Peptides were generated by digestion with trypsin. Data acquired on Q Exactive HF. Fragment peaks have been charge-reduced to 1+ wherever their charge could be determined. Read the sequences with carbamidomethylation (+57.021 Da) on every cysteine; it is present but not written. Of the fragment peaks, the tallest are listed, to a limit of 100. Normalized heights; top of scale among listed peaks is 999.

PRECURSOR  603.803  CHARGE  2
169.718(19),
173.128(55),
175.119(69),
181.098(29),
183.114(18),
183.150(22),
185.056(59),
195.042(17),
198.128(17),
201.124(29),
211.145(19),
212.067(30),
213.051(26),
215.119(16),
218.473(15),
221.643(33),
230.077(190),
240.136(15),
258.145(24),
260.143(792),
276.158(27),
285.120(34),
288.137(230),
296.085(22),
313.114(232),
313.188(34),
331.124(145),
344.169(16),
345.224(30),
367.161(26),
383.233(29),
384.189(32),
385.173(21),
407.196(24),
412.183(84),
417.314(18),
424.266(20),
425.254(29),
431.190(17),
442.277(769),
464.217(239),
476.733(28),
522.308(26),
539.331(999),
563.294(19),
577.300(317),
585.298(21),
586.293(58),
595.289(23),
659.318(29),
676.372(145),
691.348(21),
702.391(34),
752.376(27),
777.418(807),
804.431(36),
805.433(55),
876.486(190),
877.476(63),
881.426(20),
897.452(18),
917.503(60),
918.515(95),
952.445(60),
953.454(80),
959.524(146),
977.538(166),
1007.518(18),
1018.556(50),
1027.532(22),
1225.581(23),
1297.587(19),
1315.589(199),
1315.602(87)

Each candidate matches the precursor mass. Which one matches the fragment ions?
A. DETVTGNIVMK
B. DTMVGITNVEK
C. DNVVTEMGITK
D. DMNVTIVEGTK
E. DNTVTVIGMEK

Final answer: E, DNTVTVIGMEK. Matches (b and y ions) = 0 for A, 1 for B, 2 for C, 0 for D and 10 for E.

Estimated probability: 0.99
Fragment ions: {"777.418": "y7", "577.300": "y5", "464.217": "y4", "313.114": "b3-H2O", "230.077": "b2", "876.486": "y8", "977.538": "y9", "959.524": "y9-H2O", "676.372": "y6", "331.124": "b3", "412.183": "b4-H2O", "212.067": "b2-H2O", "276.158": "y2", "213.051": "b2-NH3", "258.145": "y2-H2O", "407.196": "y3", "595.289": "p-NH3++"}